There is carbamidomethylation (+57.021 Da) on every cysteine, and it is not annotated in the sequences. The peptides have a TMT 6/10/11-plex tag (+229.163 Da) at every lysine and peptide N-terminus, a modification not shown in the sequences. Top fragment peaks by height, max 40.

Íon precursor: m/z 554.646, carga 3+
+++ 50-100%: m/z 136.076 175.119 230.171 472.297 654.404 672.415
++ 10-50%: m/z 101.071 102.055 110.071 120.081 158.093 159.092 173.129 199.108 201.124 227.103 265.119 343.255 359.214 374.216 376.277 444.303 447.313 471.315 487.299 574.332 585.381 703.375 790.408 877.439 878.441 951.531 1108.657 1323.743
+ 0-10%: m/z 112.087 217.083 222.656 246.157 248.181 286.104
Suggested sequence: ELLSISSESLQAR
Probability: 0.99
Modified residues: only the fixed ones | Matched intensity: 66% | Cleavages seen: 12 of 12 | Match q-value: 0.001 | From protein: Suppressor of IKBKE 1 (SIKE1, Q9BRV8) | Location: 182-194 | Taxon: Homo sapiens
Assigned peaks: immonium Q at 101.071; immonium E at 102.055; immonium R-NH3 at 112.087; y1-NH3 at 158.093; int(LS-CO) at 173.129; y1 at 175.119; int(LS) at 201.124; int(SE) at 217.083; cleaved tag at 230.171; y2 at 246.157; b1 at 359.214; y3 at 374.216; a2 at 444.303; b2 at 472.297; y4 at 487.299; y5 at 574.332; b3 at 585.381; b4-H2O at 654.404; b4 at 672.415; y6 at 703.375; y7 at 790.408; y8 at 877.439

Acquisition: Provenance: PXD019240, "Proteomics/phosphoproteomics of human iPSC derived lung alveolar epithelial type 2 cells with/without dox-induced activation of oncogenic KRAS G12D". In terms of species, the sample is from Homo sapiens. For digestion, trypsin was used. These spectra were measured on Q Exactive HF-X. Peaks come from MaxQuant's processed lists, in which most multiply charged fragments are given as 1+.